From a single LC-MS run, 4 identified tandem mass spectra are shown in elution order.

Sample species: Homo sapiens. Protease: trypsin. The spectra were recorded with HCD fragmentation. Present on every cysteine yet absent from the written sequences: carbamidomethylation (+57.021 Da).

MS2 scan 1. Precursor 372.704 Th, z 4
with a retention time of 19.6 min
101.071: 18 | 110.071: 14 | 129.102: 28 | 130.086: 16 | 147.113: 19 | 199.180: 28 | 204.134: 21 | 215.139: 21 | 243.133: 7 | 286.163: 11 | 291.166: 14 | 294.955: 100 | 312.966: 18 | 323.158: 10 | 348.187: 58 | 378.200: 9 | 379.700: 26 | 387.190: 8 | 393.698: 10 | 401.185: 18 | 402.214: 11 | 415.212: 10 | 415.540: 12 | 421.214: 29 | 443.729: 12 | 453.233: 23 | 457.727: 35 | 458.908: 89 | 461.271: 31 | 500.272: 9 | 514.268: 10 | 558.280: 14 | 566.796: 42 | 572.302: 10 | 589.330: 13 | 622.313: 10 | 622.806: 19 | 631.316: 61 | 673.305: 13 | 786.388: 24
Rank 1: LLESRYHQIGSGK
Assignment confidence: confident, 99%
Elemental formula: C65H106N20O20
Calculated mass: 1486.7892 Da
Intensity explained: 64%
Bonds covered: 9 of 12
Protein's organism: Homo sapiens
Explained peaks:
ion	m/z
immonium Q	101.071
immonium H	110.071
y1-H2O	129.102
y1-NH3	130.086
y1	147.113
a2	199.180
y2	204.134
internal-LE-CO	215.139
internal-LE	243.133
y6-H2O++	286.163
y3	291.166
y4	348.187
y10+++	378.200
y11+++	421.214
y12+++	458.908
y5	461.271
b8++	514.268
y10-NH3++	558.280
y10++	566.796
y6-NH3	572.302
y6	589.330
y11-H2O++	622.313
y11-NH3++	622.806
y11++	631.316

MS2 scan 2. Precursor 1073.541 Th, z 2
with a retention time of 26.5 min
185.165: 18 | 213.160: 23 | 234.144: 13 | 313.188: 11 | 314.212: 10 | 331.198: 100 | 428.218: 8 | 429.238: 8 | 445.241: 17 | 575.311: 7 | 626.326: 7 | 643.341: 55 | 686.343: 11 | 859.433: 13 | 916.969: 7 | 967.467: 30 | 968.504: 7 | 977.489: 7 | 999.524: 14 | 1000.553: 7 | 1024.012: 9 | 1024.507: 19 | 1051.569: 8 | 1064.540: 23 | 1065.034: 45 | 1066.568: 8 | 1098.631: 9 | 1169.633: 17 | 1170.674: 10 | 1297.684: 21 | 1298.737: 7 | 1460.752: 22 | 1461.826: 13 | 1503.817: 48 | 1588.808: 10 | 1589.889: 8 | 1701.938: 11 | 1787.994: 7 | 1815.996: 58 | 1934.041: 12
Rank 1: VLTDEQYQAVRAEPTNPSK
Assignment confidence: confident, 99%
Elemental formula: C92H148N26O33
Calculated mass: 2145.0702 Da
Intensity explained: 68%
Bonds covered: 13 of 18
Protein's organism: Homo sapiens
Explained peaks:
ion	m/z
a2	185.165
b2	213.160
y2	234.144
y3-H2O	313.188
b3	314.212
y3	331.198
y4-NH3	428.218
b4	429.238
y4	445.241
y6-NH3	626.326
y6	643.341
b6	686.343
y15++	859.433
y17++	967.467
y9	999.524
y18++	1024.012
y18++ isotope	1024.507
prec-H2O++	1064.540
prec-NH3++	1065.034
y11	1169.633
y12	1297.684
y13	1460.752
y14	1588.808

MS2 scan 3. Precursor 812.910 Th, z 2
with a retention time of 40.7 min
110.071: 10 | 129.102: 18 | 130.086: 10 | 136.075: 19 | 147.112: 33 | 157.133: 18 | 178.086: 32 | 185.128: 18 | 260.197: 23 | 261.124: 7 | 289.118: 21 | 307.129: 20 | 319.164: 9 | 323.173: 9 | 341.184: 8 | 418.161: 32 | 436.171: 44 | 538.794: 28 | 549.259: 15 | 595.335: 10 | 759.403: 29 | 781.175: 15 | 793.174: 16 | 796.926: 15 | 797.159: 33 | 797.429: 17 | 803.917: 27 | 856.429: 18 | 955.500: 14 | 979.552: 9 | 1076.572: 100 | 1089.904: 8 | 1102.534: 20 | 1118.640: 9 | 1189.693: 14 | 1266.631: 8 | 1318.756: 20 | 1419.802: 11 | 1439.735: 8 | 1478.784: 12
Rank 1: (ac)-YTELPYGREDVLK
Assignment confidence: probable, 90%
Elemental formula: C74H113N17O24
Calculated mass: 1623.8144 Da
Intensity explained: 56%
Bonds covered: 5 of 12
Protein's organism: Homo sapiens
Explained peaks:
ion	m/z
y1-H2O	129.102
y1-NH3	130.086
immonium Y	136.075
y1	147.112
a1	178.086
y2	260.197
internal-PY	261.124
b2-H2O	289.118
b2	307.129
b3-H2O	418.161
b3	436.171
y9++	538.794
b4	549.259
y10++	595.335
prec-H2O++	803.917
y9	1076.572

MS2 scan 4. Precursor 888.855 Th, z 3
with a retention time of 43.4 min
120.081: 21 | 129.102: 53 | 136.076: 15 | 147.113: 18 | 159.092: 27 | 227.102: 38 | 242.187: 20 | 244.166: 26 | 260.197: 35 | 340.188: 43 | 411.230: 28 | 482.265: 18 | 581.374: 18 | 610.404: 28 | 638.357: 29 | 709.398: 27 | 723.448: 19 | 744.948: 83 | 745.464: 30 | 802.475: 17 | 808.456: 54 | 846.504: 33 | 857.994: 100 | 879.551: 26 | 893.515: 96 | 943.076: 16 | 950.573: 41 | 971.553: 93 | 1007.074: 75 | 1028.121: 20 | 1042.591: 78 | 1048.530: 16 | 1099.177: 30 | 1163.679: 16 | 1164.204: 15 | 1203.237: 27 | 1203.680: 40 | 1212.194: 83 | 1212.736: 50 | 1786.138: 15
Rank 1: KLPELAAGVAPEPPLATRATAPPGVLK
Assignment confidence: probable, 90%
Elemental formula: C122H206N32O34
Calculated mass: 2663.5374 Da
Intensity explained: 69%
Bonds covered: 11 of 26
Protein's organism: Homo sapiens
Explained peaks:
ion	m/z
y1-H2O	129.102
y1	147.113
internal-PE	227.102
b2	242.187
y2	260.197
internal-LPE	340.188
internal-PELAA	482.265
b5	581.374
y6	610.404
b7	723.448
y15++	744.948
y25+++	808.456
y17++	857.994
y18++	893.515
b10	950.573
y20++	971.553
y21++	1007.074
y22++	1042.591
y24++	1163.679
y25-NH3++	1203.680
y25++	1212.194